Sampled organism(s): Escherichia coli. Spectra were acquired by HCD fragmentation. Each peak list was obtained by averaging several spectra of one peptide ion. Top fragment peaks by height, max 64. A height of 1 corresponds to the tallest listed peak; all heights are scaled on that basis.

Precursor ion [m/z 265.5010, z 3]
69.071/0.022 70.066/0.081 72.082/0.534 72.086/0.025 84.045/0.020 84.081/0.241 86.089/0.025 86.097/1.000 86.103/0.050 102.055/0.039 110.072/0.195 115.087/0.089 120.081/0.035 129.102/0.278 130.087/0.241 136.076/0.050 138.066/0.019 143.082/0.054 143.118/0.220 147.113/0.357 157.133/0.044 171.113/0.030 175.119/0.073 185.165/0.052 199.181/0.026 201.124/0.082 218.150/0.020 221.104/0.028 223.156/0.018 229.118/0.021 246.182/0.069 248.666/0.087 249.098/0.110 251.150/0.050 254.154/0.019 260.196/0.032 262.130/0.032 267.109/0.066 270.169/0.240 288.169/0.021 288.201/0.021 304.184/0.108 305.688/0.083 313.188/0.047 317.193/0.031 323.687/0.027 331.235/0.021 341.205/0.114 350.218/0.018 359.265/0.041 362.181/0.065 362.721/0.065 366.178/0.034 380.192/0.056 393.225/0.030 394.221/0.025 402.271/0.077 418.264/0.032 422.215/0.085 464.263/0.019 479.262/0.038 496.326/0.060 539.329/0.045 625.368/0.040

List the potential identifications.
#1 LAAHAAIK (firm)

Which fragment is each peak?
84.08 -> immonium K-NH3, 86.10 -> immonium L/I, 110.07 -> immonium H, 115.09 -> internal AA-CO, 129.10 -> y1-H2O, 130.09 -> y1-NH3, 143.08 -> internal AA, 147.11 -> y1, 157.13 -> a2, 260.20 -> y2, 270.17 -> y5^2+, 305.69 -> y6^2+, 331.24 -> y3, 341.21 -> y7^2+, 393.23 -> b4, 402.27 -> y4, 464.26 -> b5, 539.33 -> y5

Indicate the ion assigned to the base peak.
The ion immonium L/I gives the peak at m/z 86.097; it corresponds to the immonium ion of leucine or isoleucine.

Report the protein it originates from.
Adenylosuccinate lyase (purB, P0AB89), residues 47 to 54.